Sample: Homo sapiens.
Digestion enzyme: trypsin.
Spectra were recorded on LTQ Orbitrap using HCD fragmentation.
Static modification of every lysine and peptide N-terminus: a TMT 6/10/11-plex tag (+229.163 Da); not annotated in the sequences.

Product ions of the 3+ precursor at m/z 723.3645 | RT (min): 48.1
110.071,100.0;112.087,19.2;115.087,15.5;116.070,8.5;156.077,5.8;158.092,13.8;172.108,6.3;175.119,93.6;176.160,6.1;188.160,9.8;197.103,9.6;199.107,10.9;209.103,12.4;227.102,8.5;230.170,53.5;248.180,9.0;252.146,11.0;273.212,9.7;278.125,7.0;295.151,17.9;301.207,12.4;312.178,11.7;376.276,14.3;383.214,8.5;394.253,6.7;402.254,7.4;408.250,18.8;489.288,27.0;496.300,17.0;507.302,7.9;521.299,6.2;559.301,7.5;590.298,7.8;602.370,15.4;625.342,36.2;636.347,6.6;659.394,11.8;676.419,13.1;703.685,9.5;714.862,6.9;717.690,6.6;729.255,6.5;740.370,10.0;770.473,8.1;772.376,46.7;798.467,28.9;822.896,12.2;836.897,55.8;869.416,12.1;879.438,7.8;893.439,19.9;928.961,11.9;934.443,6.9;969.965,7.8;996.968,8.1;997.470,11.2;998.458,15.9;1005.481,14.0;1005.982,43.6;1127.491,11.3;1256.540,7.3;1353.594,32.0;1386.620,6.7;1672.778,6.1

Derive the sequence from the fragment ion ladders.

A precursor at m/z 723.3645 with charge 3+ means a neutral mass of 2167.072 Da.

Series: y; read from: C-terminus; start: water plus a proton (19.018):
y1 175.119: +156.101 = R
y2 312.178: +137.059 = H
y3 383.214: +71.036 = A
y4 496.300: +113.086 = L/I
y5 625.342: +129.042 = E
y6 740.370: +115.028 = D
y7 869.416: +129.046 = E
y8 998.458: +129.042 = E
y9 1127.491: +129.033 = E
y10 1256.540: +129.049 = E
y11 1353.594: +97.054 = P
From: last y ion; to: whole peptide (MH+); difference: 814.48 = an unread stretch

b-ion ladder, read starting at the N-terminus, from a single proton (1.007):
b1 301.207: +300.200 = A with the terminal +229.16
b2 402.254: +101.047 = T
b3 489.288: +87.034 = S
b4 602.370: +113.082 = L/I
b5 659.394: +57.024 = G
b(n) 1672.778: +1013.384 = an unread stretch

The complement of y 1353.594 lies 156.10 from b 659.394: R

The match is the peptide ATSLGRPEEEEDELAHR. Its calculated mass is 2167.071 Da. Telling L from I takes more than these masses.

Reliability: almost certain, 99%
Ions assigned: 175.12 -> y1 +R; 312.18 -> y2 +H; 383.21 -> y3 +A; 496.30 -> y4 +L; 625.34 -> y5 +E; 740.37 -> y6 +D; 869.42 -> y7 +E; 998.46 -> y8 +E; 1127.49 -> y9 +E; 1256.54 -> y10 +E; 1353.59 -> y11 +P; 934.44 -> y16(2+); 301.21 -> b1 +A; 402.25 -> b2 +T; 489.29 -> b3 +S; 602.37 -> b4 +L; 659.39 -> b5 +G; 408.25 -> b6(2+) +R; 521.30 -> b8(2+) +PE; 714.86 -> b11(2+) +EEE; 772.38 -> b12(2+) +D; 1672.78 -> b13 +E; 836.90 -> b13(2+); 893.44 -> b14(2+) +L; 928.96 -> b15(2+) +A; 158.09 -> y1-NH3; 295.15 -> y2-NH3; 798.47 -> b6-NH3; 273.21 -> a1; 717.69 -> precursor-NH3(3+); 199.11 -> int PE-CO; 209.10 -> int AH; 227.10 -> int PE; 729.26 -> int PEEEED; 110.07 -> H immonium; 112.09 -> R-NH3 immonium; 230.17 -> tag ion